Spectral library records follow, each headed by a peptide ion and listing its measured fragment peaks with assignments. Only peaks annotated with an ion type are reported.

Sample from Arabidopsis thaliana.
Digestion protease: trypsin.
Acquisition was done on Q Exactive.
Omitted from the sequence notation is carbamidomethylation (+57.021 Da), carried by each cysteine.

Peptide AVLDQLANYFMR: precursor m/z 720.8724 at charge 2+
453.228 11 y3
616.299 14 y4
730.333 22 y5
801.371 100 y6
914.451 62 y7
1042.509 46 y8
1157.539 94 y9
1270.618 63 y10
Reliability: high, 99%

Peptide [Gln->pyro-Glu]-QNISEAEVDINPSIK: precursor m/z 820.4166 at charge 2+
311.177 46 a3
339.168 37 b3
408.190 37 b4-H2O
444.281 92 y4
537.235 49 b5-H2O
558.321 27 y5
671.408 22 y6
786.445 99 y7
885.509 80 y8
1014.541 80 y9
1085.585 100 y10
1214.636 30 y11
Reliability: high, 99%